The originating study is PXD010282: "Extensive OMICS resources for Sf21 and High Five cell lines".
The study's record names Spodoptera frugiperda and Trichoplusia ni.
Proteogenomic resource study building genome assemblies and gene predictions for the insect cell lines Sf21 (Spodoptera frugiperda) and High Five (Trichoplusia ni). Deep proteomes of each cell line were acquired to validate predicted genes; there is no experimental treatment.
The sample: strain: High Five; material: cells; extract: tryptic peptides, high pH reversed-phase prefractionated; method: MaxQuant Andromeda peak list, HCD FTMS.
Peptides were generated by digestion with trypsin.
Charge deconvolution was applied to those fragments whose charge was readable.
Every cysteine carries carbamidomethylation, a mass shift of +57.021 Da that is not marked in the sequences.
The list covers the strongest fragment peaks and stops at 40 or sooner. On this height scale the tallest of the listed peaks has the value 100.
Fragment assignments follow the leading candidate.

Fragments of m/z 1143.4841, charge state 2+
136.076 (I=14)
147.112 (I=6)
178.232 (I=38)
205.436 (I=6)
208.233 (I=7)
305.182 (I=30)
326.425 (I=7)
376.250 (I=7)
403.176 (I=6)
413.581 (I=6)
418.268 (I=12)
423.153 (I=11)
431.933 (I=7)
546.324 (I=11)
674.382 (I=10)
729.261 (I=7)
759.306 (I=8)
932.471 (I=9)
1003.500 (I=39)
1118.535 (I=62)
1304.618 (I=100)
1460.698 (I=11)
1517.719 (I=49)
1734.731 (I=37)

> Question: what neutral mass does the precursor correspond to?
2284.954 Da = 2 × (m/z − 1.00728).

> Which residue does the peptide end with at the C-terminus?
Lysine (K)

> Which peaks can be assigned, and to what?
147.112: y1 +K, 305.182: y3 +SA, 418.268: y4 +L, 546.324: y5 +Q, 674.382: y6 +Q, 932.471: y8 +EE, 1003.500: y9 +A, 1118.535: y10 +D, 1304.618: y11 +W, 1460.698: y13 +GV, 1517.719: y14 +G, 423.153: b4, 136.076: imm Y

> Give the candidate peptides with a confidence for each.
SGYDEGCGGVWDAEEQQLSAK - almost certain, 99%

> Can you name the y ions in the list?
y1, y3, y4, y5, y6, y8, y9, y10, y11, y13 and y14.

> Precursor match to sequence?
Computed m/z 1143.4844, giving -0.3 ppm error.

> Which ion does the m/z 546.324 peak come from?
m/z 546.324: y5, the last 5 residues (QLSAK), charge 1+.